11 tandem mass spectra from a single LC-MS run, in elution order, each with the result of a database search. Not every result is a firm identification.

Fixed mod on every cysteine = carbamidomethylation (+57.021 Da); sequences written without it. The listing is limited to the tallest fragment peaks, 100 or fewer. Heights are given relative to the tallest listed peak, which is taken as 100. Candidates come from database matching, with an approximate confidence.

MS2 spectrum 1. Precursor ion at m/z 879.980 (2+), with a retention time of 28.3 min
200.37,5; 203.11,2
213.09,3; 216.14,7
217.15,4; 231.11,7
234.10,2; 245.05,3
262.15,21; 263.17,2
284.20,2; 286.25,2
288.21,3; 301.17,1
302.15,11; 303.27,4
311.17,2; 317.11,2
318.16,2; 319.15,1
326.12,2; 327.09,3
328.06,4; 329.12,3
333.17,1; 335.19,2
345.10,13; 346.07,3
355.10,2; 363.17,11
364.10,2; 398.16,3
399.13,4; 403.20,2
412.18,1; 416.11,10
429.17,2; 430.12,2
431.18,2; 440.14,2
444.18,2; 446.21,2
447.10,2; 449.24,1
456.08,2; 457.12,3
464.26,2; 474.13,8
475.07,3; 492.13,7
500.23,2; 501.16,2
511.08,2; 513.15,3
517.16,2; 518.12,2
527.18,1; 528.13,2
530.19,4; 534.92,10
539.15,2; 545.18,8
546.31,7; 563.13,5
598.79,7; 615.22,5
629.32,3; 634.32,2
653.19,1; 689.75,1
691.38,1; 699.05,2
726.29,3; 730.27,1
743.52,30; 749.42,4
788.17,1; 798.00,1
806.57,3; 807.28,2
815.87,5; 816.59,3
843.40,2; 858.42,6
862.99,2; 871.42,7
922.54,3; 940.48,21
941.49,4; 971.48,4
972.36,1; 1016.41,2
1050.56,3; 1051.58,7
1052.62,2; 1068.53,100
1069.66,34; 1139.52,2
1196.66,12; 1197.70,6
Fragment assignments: 234.10 a2, 245.05 b2-NH3, 262.15 b2, 345.10 b3-H2O, 363.17 b3, 364.10 b3+i, 416.11 y3, 464.26 a4, 474.13 b4-H2O, 492.13 b4, 530.19 y4, 534.92 y9^2, 545.18 b5-H2O, 563.13 b5, 629.32 y5, 743.52 y6, 858.42 y7, 971.48 y8, 972.36 y8+i, 1050.56 y9-H2O, 1051.58 y9-NH3, 1052.62 y9-NH3+i, 1068.53 y9, 1069.66 y9+i, 1196.66 y10, 1197.70 y10+i
Leading candidate: FNTEAKPLDNVNIRK
Probability: 0.99
Alternatives: none found

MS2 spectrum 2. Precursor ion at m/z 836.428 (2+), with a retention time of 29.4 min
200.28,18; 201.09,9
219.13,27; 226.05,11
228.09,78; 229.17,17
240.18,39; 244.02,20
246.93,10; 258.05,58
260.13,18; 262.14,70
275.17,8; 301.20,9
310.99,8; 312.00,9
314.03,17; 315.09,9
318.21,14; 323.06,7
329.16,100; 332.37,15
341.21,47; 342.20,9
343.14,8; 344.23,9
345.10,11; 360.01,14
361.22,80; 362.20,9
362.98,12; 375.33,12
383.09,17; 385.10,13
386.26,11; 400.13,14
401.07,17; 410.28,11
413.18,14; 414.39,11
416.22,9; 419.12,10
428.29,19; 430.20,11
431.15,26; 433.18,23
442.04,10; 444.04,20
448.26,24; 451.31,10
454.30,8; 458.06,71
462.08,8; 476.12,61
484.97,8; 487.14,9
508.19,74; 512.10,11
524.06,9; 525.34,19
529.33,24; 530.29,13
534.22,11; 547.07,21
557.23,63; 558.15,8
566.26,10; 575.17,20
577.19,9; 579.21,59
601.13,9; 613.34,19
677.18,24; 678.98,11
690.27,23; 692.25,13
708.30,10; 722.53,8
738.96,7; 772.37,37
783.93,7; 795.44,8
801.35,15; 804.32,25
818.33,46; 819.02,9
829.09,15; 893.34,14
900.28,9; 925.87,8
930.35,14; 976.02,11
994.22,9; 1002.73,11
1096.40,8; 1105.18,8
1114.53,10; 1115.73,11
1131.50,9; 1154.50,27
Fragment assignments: 228.09 b2, 323.06 b3-H2O, 341.21 b3, 454.30 b4, 677.18 y6, 893.34 y8, 1131.50 y10
Leading candidate: NIIISHTTDGANM(ox)LR
Probability: 0.90
Alternatives: none found

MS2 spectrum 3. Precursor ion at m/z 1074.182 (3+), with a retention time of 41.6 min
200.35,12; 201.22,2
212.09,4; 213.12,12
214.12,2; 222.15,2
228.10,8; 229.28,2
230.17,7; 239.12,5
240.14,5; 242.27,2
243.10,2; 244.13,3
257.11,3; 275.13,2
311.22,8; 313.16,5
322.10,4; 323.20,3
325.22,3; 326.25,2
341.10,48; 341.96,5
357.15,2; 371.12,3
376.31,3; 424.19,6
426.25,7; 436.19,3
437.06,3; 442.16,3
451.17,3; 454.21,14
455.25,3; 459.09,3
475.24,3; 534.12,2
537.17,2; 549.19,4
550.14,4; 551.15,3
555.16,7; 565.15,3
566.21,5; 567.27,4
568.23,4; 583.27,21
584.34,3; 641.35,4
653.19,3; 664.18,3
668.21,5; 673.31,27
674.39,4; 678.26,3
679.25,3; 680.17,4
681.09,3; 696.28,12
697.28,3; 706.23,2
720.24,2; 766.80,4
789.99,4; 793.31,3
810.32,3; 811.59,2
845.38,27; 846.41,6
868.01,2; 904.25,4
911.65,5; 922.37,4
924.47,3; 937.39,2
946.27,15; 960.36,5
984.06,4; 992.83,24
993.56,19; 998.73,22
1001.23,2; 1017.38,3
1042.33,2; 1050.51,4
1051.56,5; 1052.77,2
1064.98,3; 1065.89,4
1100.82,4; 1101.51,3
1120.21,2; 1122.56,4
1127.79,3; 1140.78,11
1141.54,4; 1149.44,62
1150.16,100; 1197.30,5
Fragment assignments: 228.10 b2, 322.10 y2, 325.22 b3, 341.10 b6^2, 568.23 b5, 673.31 y5, 674.39 y5+i, 810.32 b7, 845.38 y7, 846.41 y7+i, 998.73 y26^3, 1140.78 y20-H2O^2, 1149.44 y20^2
Leading candidate: NLPDQLELPTDYSRPAEPSHDGDTIHFR
Probability: 0.99
Alternatives: none found

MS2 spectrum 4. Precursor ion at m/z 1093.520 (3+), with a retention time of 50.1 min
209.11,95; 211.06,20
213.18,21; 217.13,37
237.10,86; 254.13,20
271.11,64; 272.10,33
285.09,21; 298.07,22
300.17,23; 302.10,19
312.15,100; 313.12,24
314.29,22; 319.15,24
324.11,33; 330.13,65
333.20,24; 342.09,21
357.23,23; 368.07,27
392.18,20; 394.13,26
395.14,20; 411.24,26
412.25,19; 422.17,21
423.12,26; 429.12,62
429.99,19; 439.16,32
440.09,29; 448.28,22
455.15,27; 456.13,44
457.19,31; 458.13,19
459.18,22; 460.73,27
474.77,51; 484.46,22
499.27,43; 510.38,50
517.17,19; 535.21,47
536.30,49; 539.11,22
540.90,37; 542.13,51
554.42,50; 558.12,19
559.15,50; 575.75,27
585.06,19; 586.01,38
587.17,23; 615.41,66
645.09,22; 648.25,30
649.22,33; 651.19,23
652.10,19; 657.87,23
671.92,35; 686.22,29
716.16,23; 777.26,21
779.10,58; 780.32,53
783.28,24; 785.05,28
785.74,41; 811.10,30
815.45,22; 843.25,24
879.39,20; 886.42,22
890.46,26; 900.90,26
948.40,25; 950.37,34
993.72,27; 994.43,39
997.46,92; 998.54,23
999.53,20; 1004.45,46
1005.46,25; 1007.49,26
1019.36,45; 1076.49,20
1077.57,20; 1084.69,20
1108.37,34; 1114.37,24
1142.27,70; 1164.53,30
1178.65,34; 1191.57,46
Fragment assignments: 213.18 y3^2, 217.13 b2, 302.10 a3, 312.15 y2, 330.13 b3, 411.24 b4-H2O, 429.12 b4, 429.99 b4+i, 686.22 y5, 997.46 y8, 998.54 y8+i, 1142.27 y20^2
Leading candidate: DTIVFCM(ox)IGAANRDPEAFEQPDVFNIHR
Probability: 0.90
Alternatives: none found

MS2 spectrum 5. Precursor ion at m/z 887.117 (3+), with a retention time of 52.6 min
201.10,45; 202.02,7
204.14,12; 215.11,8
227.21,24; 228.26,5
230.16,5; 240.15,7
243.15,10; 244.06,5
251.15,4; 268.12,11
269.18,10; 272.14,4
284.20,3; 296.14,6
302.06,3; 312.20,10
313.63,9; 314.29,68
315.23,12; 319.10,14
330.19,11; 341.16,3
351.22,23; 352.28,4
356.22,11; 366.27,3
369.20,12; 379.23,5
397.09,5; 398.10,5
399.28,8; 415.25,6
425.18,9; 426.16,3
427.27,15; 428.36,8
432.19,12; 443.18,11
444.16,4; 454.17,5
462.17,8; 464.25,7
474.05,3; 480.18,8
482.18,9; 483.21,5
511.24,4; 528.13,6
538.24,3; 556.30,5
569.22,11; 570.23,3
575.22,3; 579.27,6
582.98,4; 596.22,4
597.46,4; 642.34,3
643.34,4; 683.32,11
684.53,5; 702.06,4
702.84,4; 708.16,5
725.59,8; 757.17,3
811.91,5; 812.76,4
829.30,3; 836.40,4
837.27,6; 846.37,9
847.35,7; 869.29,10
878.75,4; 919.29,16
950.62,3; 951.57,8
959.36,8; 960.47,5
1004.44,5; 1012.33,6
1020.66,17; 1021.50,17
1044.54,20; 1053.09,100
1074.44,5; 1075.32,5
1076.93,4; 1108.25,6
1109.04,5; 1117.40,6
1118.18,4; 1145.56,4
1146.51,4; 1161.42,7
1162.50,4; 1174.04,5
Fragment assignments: 201.10 b2, 204.14 y2, 296.14 b3-H2O, 314.29 b3, 319.10 y3, 399.28 a4, 415.25 y4-NH3, 427.27 b4, 432.19 y4, 480.18 y8^2, 556.30 b5, 569.22 y5, 570.23 y5+i, 683.32 y6, 811.91 y14^2, 846.37 y7, 919.29 y16^2, 1074.44 y9
Leading candidate: SIIIEPGITLNEM(ox)ASDIYNHIDGK
Probability: 0.99
Alternatives: none found

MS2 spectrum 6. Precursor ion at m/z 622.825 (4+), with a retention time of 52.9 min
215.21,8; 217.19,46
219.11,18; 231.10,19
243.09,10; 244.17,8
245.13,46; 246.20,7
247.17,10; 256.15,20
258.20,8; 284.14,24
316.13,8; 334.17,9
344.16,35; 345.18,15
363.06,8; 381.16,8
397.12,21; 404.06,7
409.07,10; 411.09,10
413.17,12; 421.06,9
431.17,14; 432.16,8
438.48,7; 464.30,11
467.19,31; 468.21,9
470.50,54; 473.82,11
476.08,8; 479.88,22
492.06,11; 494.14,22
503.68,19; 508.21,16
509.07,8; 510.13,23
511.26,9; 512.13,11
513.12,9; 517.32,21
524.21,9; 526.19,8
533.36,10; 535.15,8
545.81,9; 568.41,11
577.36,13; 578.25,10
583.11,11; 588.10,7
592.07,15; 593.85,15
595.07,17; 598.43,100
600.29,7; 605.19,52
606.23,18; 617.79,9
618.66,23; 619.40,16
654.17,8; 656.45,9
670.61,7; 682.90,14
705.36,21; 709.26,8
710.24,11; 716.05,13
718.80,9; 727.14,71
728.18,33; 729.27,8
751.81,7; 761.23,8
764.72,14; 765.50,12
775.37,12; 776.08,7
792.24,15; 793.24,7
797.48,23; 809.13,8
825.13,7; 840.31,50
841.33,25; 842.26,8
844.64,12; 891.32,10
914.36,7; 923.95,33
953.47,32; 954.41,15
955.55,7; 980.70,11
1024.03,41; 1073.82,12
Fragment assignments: 316.13 a3, 344.16 b3, 467.19 y3, 468.21 y3+i, 494.14 b10^2, 598.43 y4, 709.26 y5-H2O, 710.24 y5-NH3, 727.14 y5, 728.18 y5+i, 751.81 y11^2, 809.13 y12^2, 825.13 b15^2, 840.31 y6, 841.33 y6+i, 844.64 y13^2, 914.36 y15-H2O^2, 923.95 y15^2, 953.47 y7, 954.41 y7+i
Leading candidate: VPFVSLGTADKHPWLIEMYER
Probability: 0.99
Alternatives: none found

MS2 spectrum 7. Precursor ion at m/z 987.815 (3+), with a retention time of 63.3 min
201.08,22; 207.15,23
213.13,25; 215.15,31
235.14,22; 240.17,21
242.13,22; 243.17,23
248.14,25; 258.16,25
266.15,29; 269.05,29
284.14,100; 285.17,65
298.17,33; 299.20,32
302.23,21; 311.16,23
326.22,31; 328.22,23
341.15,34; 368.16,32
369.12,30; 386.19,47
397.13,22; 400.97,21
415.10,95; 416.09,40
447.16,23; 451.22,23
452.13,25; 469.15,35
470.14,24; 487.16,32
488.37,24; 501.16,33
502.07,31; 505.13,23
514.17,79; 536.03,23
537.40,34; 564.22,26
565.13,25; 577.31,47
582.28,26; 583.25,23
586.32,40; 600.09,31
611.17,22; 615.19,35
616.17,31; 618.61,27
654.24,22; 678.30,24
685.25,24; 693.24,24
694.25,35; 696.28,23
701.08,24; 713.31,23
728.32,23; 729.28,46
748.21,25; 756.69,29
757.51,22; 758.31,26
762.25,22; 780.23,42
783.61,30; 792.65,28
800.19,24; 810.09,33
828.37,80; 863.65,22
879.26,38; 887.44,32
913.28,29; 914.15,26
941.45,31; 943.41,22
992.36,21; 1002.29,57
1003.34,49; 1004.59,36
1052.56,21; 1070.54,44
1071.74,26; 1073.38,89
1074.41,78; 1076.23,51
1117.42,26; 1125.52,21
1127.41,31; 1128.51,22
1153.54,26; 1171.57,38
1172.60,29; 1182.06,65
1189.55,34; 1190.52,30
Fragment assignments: 266.15 y2-H2O, 284.14 y2, 386.19 b4, 397.13 y3-H2O, 415.10 y3, 487.16 b5, 514.17 y4, 582.28 b6-H2O, 600.09 b6, 696.28 b7-NH3, 713.31 b7, 756.69 b14^2, 758.31 y6, 792.65 b15^2, 828.37 b16^2, 863.65 b17^2, 887.44 y7, 913.28 b9 or y16^2, 1002.29 y8, 1073.38 y9
Leading candidate: GNLTTILVTHSMEDAAAYADEMIVMHK
Probability: 0.99
Alternatives: none found

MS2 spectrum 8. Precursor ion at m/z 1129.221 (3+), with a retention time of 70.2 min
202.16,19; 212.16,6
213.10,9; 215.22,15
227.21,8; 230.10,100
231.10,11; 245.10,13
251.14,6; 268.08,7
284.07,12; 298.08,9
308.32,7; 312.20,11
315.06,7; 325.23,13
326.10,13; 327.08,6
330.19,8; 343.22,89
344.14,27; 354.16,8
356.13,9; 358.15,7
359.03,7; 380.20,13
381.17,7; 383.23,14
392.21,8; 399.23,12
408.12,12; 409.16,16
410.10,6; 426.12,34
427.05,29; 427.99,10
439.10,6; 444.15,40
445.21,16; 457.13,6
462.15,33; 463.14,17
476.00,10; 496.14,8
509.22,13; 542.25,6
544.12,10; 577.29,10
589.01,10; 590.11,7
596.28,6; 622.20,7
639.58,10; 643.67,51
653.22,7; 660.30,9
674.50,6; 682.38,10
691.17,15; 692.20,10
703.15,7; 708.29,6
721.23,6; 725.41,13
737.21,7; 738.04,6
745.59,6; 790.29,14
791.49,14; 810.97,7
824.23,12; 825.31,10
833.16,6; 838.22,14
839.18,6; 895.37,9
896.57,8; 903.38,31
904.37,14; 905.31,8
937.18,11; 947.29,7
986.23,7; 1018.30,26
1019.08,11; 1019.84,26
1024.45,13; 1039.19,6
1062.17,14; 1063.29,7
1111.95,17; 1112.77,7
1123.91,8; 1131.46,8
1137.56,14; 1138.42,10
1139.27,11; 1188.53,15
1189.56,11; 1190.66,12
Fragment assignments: 230.10 b2, 315.06 a3, 343.22 b3, 426.12 b4-H2O or b7^2, 444.15 b4, 445.21 b4+i, 462.15 y3, 577.29 y4, 643.67 y11^2, 691.17 y5, 790.29 y6, 833.16 b7-H2O, 903.38 y7, 904.37 y7+i, 947.29 b8-NH3, 1018.30 y8 or y17^2, 1062.17 y18^2, 1111.95 y19^2, 1131.46 y9, 1188.53 y10, 1189.56 y10+i
Leading candidate: NDLTYDEISIVSEHLEELPGIDIVNDWTR
Probability: 0.99
Alternatives: none found

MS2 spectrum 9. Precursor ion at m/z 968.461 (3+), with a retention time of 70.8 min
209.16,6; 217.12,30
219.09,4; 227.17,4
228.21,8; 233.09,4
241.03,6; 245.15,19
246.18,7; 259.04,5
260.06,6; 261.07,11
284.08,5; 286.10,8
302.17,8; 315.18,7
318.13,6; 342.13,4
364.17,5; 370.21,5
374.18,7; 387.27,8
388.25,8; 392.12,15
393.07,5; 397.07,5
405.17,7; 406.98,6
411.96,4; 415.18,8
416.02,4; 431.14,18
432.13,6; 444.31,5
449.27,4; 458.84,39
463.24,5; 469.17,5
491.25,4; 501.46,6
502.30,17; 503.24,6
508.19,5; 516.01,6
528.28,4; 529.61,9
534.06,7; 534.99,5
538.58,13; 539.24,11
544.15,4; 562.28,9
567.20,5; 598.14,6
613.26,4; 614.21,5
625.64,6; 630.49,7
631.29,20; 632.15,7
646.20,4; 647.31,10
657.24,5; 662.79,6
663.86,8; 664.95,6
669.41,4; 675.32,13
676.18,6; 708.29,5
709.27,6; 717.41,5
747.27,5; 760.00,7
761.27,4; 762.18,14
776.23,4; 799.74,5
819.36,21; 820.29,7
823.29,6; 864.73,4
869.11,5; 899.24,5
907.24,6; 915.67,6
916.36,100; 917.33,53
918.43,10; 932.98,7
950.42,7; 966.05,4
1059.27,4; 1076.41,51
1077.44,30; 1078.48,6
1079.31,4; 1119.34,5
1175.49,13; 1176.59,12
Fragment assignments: 217.12 a2, 245.15 b2, 284.08 b3-H2O, 302.17 b3, 374.18 y3, 415.18 b4, 431.14 y4, 432.13 y4+i, 458.84 y9^2, 502.30 y5, 503.24 y5+i, 562.28 b5, 613.26 y6-H2O, 614.21 y6-NH3, 631.29 y6, 632.15 y6+i, 647.31 a6, 675.32 b6, 676.18 b6+i, 762.18 y7, 819.36 y8, 820.29 y8+i, 916.36 y9, 917.33 y9+i, 950.42 b8, 1076.41 y10, 1077.44 y10+i, 1175.49 y11, 1176.59 y11+i
Leading candidate: LMGLFIFQEEEPFFVCPGMEAGQAR
Probability: 0.99
Alternatives: none found

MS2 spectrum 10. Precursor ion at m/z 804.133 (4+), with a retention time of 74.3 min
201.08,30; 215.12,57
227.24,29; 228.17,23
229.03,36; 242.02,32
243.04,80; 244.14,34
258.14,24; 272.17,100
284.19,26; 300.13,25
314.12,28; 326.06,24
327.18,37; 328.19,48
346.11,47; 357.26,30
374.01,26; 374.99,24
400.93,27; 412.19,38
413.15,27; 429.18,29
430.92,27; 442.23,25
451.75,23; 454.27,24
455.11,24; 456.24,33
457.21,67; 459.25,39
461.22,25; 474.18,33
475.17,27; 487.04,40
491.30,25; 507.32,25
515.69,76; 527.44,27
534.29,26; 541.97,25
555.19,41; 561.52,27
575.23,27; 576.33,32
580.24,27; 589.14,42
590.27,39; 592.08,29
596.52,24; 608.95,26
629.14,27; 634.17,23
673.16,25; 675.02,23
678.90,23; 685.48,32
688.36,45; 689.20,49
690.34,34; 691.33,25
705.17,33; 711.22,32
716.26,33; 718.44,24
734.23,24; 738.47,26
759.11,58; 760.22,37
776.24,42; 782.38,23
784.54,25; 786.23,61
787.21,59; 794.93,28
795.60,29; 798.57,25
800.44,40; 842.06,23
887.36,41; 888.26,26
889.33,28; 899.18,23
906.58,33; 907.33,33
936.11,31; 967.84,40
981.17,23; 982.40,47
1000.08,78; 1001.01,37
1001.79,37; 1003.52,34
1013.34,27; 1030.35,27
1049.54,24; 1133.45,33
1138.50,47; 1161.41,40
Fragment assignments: 201.08 y3^2, 215.12 b2, 272.17 y2, 300.13 a3, 328.19 b3, 400.93 y7^2, 456.24 b4, 596.52 y10^2, 759.11 b14^2, 782.38 y7-H2O, 800.44 y7, 887.36 y23^3, 1000.08 y17^2
Leading candidate: TLLQVTLEDAMDADETFEMLM(ox)GDKVEPR
Probability: 0.80
Alternatives: TLLQVTLEDAMDADETFEM(ox)LMGDKVEPR, probability 0.20

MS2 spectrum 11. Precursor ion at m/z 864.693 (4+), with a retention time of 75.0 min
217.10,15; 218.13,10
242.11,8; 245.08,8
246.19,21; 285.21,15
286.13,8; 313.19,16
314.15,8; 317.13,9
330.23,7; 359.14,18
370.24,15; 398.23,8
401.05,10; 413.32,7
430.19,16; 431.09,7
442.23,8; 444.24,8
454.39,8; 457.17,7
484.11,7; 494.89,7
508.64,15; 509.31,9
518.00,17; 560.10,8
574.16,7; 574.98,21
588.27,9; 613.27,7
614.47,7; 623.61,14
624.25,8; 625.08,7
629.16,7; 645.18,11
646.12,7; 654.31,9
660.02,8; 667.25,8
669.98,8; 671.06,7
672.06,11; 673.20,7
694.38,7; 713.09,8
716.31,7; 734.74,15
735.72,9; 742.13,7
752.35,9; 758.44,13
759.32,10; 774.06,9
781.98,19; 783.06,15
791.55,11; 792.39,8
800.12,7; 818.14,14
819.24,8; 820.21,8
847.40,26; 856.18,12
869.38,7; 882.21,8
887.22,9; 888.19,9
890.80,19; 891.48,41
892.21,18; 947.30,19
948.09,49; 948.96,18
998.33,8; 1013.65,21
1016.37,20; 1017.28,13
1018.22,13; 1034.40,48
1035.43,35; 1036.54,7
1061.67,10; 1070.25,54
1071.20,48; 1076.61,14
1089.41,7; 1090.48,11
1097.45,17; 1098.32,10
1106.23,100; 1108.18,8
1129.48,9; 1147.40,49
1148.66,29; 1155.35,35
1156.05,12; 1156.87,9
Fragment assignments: 242.11 b3, 246.19 y2, 359.14 y3, 370.24 b4, 430.19 y4, 457.17 b5, 588.27 b6, 645.18 y6, 734.74 y13^2, 758.44 y7, 791.55 y14^2, 890.80 y16^2, 1016.37 b10-H2O, 1034.40 b10, 1035.43 b10+i, 1070.25 y19^2, 1089.41 y10, 1147.40 b11, 1155.35 y21^2
Leading candidate: IGAQSMTESEIVANMIAQLIEHDTDLNTALVK
Probability: 0.99
Alternatives: none found

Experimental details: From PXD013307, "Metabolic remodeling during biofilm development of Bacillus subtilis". The sample originates from Bacillus subtilis subsp. subtilis NCIB 3610 = ATCC 6051 = DSM 10. Sample details: strain: NCIB 3610; material: pellicle biofilm cells; time: 28 h. The sample was digested using trypsin. MS2 fragmentation method: HCD. Fragments were measured at unit resolution, so match them within 0.5 m/z.